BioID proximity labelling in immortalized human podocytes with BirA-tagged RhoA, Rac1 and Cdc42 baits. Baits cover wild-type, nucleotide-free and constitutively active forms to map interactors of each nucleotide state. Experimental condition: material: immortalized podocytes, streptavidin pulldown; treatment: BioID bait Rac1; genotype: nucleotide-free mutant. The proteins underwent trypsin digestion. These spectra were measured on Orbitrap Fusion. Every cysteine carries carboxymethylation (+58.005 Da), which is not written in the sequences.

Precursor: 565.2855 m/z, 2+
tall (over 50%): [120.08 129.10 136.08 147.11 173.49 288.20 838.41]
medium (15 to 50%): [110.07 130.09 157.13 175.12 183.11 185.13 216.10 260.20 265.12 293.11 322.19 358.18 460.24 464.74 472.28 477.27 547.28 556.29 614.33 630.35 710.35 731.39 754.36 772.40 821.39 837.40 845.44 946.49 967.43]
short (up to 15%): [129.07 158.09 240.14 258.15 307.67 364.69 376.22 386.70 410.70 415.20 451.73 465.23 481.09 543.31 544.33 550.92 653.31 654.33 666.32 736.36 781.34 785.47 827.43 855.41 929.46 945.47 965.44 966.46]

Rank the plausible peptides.
(pyro)-QVFGTHTTQK
Reliability: 99%

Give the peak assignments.
120.08: imm(F), 129.10: y1-H2O, 147.11: y1, 460.24: y8^2, 130.09: y1-NH3, 772.40: y7, 614.33: y5, 183.11: a2, 477.27: y4, 110.07: imm(H), 556.29: precursor-H2O^2, 358.18: b3, 837.40: b8-H2O, 754.36: b7, 653.31: b6, 258.15: y2-NH3, 376.22: y3, 451.73: y8-NH3^2, 415.20: b4, 855.41: b8, 386.70: y7^2, 307.67: y5^2, 965.44: b9-H2O
Likely also present: LATNTSAPDLK (2+, m/z 565.81): 185.13: b2, 260.20: y2, 472.28: y4, 543.31: y5, 630.35: y6, 845.44: y8, 946.49: y9